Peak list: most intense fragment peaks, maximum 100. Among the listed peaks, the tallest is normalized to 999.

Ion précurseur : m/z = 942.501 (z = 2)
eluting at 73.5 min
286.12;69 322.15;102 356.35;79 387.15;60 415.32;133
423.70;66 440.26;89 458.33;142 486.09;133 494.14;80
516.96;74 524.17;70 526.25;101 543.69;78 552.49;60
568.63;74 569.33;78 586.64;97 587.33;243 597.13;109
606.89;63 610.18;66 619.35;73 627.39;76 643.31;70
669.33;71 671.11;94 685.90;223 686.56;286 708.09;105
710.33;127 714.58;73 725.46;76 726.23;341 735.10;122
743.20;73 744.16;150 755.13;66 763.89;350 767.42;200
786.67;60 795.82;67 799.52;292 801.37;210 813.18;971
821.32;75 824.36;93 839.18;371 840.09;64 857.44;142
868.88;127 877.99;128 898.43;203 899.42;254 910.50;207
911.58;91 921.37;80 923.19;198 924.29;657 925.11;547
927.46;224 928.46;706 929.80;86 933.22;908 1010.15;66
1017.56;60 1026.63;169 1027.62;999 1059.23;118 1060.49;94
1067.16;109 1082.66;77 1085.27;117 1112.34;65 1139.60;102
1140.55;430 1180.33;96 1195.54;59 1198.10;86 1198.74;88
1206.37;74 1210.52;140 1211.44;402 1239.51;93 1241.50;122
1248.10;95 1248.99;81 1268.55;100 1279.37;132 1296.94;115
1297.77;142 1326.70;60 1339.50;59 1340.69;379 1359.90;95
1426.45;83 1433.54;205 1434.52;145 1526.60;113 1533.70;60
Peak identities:
458.33: y4
587.33: y5
686.56: y6
799.52: y7
928.46: y8
1027.62: y9
1140.55: y10
1211.44: y11
1340.69: y12
671.11: y12^2
1526.60: y14
763.89: y14^2
813.18: y15^2
877.99: y16^2
415.32: b4
744.16: b7
857.44: b8
1085.27: b10
1297.77: b12
1426.45: b13
440.26: y4-18
569.33: y5-18
669.33: y6-17
910.50: y8-18
526.25: b5-18
726.23: b7-18
839.18: b8-18
387.15: a4
933.22: precursor-18^2
840.09: b8-18 isotope
911.58: y8-18 isotope
Top hit: EEVGEEAIVELVENGK[Label:13C(6)]K[Label:13C(6)]
Estimated confidence: secure
Elemental formula: C68[13C]12H134N20O31; Calculated monoisotopic mass: 1882.9926 Da; Intensity explained: 52%; Backbone bonds with an ion: 13 of 16; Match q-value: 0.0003; Organism: Mus musculus; Measured neutral mass: 1882.987 Da; Residues whose order the peaks leave open: N14-K17

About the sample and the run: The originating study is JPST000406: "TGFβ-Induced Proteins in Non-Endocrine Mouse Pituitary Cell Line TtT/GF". Sample species: Mus musculus. Enzyme used for proteolysis: trypsin. Instrument for these spectra: LTQ Orbitrap. Fragment m/z values are accurate only to about 0.5.